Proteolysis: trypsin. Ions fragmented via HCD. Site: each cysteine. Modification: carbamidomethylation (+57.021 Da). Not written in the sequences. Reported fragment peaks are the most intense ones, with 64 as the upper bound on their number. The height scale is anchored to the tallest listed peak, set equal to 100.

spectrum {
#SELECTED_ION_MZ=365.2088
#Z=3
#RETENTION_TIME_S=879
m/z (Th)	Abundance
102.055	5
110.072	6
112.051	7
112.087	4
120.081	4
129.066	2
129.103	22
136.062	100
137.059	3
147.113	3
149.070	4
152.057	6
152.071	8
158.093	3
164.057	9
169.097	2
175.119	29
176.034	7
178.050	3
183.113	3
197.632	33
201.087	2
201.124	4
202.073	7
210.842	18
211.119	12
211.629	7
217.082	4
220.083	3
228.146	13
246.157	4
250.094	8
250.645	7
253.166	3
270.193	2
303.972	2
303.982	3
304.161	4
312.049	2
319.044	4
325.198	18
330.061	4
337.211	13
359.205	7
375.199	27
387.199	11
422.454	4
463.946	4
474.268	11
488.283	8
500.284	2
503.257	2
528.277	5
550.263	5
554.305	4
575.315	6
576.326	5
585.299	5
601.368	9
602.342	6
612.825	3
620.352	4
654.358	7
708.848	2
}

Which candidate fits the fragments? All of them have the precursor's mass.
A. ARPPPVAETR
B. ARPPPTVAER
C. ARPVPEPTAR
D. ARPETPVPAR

B = ARPPPTVAER.

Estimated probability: 99%
Fragment assignments: 102.055: E immonium; 112.087: R-17 immonium; 158.093: y1-17; 175.119: y1; 211.119: b2-17; 211.629: b4^2; 228.146: b2; 304.161: y2; 325.198: b3; 359.205: p-18^3; 375.199: y3; 474.268: y4; 575.315: y5; 602.342: b6-18; 620.352: b6; 654.358: y6-18